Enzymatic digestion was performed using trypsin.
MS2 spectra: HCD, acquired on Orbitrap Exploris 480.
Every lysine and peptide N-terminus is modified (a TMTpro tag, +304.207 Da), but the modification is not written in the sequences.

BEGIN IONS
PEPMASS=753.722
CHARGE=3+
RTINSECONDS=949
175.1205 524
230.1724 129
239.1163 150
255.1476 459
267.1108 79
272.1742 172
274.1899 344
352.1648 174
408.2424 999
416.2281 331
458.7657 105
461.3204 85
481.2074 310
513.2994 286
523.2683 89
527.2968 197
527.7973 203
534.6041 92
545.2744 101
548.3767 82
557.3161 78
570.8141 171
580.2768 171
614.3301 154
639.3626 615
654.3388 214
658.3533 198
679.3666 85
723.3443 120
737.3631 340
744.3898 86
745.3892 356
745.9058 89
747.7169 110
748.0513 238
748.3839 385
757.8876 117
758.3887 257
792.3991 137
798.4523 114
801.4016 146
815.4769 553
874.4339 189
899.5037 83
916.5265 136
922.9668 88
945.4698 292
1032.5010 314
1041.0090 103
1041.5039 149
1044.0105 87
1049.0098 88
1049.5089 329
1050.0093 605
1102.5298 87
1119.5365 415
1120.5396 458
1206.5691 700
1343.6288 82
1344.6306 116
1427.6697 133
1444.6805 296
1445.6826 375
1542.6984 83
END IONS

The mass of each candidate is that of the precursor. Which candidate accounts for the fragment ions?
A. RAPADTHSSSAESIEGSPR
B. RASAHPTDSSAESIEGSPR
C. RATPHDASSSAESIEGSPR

A.

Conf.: 0.99
Matched peaks:
175.1205	y1
239.1163	TH internal
255.1476	y2-NH3
272.1742	y2
408.2424	b5²⁺
416.2281	y4
458.7657	b6²⁺
461.3204	b1
527.2968	b7²⁺
527.7973	b7²⁺ 13C
545.2744	y5
570.8141	b8²⁺
614.3301	b9²⁺
658.3533	y6
745.3892	y7
747.7169	precursor-H2O³⁺
748.0513	precursor-NH3³⁺
748.3839	precursor-NH3³⁺ 13C
757.8876	b12²⁺
792.3991	b13-H2O²⁺
798.4523	b5-NH3
801.4016	b13²⁺
815.4769	b5
874.4339	y8
899.5037	b6-NH3
916.5265	b6
945.4698	y9
1032.5010	y10
1119.5365	y11
1120.5396	y11 13C
1206.5691	y12
1343.6288	y13
1344.6306	y13 13C
1444.6805	y14
1445.6826	y14 13C